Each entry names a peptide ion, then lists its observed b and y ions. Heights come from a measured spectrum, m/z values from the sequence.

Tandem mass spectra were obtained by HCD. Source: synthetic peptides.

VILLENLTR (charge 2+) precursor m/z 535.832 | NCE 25
175.119: 2 y1, 213.160: 71 b2, 276.167: 5 y2, 326.244: 28 b3, 373.214: 1 y6^2+
389.251: 2 y3, 429.756: 23 y7^2+, 439.328: 4 b4, 486.298: 6 y8^2+, 503.294: 11 y4
568.370: 1 b5, 632.336: 38 y5, 745.420: 44 y6, 858.504: 100 y7, 971.588: 3 y8

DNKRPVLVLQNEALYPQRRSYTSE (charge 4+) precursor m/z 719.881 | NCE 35
148.060: 7 y1, 230.077: 5 b2, 235.092: 3 y2, 257.640: 1 b4^2+, 355.701: 8 b6^2+
412.243: 20 b7^2+, 461.777: 20 b8^2+, 514.273: 10 b4, 518.319: 9 b9^2+, 562.278: 10 y9^2+
582.348: 4 b10^2+, 639.370: 3 b11^2+, 643.810: 13 y10^2+, 700.352: 17 y11^2+, 710.394: 14 b6
735.870: 61 y12^2+, 742.337: 2 y6, 800.392: 36 y13^2+, 823.478: 34 b7, 857.413: 100 y14^2+
883.149: 3 y22^3+, 921.442: 77 y15^2+, 922.547: 20 b8, 977.984: 49 y16^2+, 1027.519: 10 y17^2+
1035.631: 10 b9, 1084.061: 3 y18^2+, 1163.690: 2 b10

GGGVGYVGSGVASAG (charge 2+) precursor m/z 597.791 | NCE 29
136.074: 43 imm Y, 147.076: 100 y2, 172.072: 12 b3, 234.108: 49 y3, 271.140: 43 b4
305.146: 27 y4, 328.162: 24 b5, 404.214: 12 y5, 461.235: 14 y6, 491.225: 75 b6
548.267: 7 y7, 590.293: 35 b7, 605.289: 36 y8, 647.315: 6 b8, 704.357: 40 y9
734.347: 9 b9, 791.368: 26 b10, 890.437: 34 b11, 924.442: 5 y11, 961.474: 23 b12
1048.506: 22 b13

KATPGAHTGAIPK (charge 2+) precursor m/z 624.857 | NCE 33
147.113: 10 y1, 200.139: 8 b2, 244.166: 100 y2, 301.187: 17 b3, 357.250: 2 y3
411.217: 3 b9^2+, 426.240: 2 y9^2+, 446.735: 19 b10^2+, 474.767: 18 y10^2+, 485.308: 2 y5
503.277: 7 b11^2+, 525.291: 20 y11^2+, 551.804: 5 b12^2+, 560.809: 1 y12^2+, 586.356: 3 y6
663.357: 2 b7, 723.415: 4 y7, 794.452: 1 y8, 851.473: 4 y9, 892.464: 12 b10
948.526: 37 y10, 1005.548: 52 b11, 1049.574: 6 y11, 1120.611: 7 y12

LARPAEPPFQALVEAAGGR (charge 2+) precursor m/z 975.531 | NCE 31
175.119: 20 y1, 185.128: 6 b2, 289.162: 4 y3, 341.230: 50 b3, 360.199: 4 y4
431.236: 25 y5, 486.267: 4 y10^2+, 509.319: 3 b5, 554.301: 6 b10^2+, 560.279: 5 y6
589.819: 19 b11^2+, 638.362: 81 b6, 646.362: 8 b12^2+, 656.854: 31 y13^2+, 659.347: 5 y7
695.896: 6 b13^2+, 760.417: 5 b14^2+, 772.431: 4 y8, 795.936: 3 b15^2+, 805.420: 10 y16^2+
843.468: 7 y9, 883.471: 8 y17^2+, 1107.595: 4 b10, 1118.595: 3 y11, 1178.632: 7 b11
1215.648: 8 y12, 1291.716: 7 b12, 1312.701: 100 y13, 1390.784: 7 b13, 1441.743: 5 y14
1512.781: 3 y15, 1519.827: 12 b14, 1609.833: 50 y16, 1661.901: 3 b16, 1775.944: 3 b18